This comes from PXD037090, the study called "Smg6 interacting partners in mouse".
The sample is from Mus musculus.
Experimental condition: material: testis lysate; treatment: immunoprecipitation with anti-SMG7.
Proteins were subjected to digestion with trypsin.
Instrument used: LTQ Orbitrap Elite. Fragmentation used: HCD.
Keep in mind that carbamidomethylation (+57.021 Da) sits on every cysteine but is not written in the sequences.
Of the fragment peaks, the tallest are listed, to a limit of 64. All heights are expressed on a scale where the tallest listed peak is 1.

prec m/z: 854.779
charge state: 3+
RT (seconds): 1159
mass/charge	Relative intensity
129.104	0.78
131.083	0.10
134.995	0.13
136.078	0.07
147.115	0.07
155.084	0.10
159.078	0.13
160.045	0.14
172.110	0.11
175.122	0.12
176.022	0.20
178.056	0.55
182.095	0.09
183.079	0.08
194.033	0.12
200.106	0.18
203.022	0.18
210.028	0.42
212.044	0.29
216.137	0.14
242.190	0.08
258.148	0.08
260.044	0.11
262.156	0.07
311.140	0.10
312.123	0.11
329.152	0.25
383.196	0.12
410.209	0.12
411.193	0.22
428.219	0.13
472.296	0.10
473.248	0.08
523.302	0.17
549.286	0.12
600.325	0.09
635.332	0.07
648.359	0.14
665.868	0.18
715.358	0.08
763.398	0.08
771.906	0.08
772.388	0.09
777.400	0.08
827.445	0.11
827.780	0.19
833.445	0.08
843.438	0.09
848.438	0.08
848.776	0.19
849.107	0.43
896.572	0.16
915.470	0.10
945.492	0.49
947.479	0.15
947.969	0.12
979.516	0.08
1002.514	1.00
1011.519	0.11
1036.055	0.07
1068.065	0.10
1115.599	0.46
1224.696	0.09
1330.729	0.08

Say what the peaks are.
175.122 -> y1, 262.156 -> y2, 549.286 -> y4, 648.359 -> y5, 777.400 -> y6, 848.438 -> y7, 945.492 -> y8, 473.248 -> y8++, 1002.514 -> y9, 1115.599 -> y10, 1330.729 -> y12, 665.868 -> y12++, 1011.519 -> y18++, 1068.065 -> y19++, 200.106 -> b2, 329.152 -> b3, 428.219 -> b4, 979.516 -> y18-CH4SO++, 1036.055 -> y19-CH4SO++, 182.095 -> b2-H2O, 183.079 -> b2-NH3, 311.140 -> b3-H2O, 312.123 -> b3-NH3, 410.209 -> b4-H2O, 411.193 -> b4-NH3, 715.358 -> b13-H2O++, 771.906 -> b14-H2O++, 172.110 -> a2, 833.445 -> parent-CH4SO+++, 848.776 -> parent-H2O+++, 849.107 -> parent-NH3+++, 155.084 -> internal GP, 216.137 -> internal SK, 242.190 -> internal LK

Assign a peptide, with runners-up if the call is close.
QAEVLKAEM(ox)TDSKLGPAEVWTSR (confidence 90%)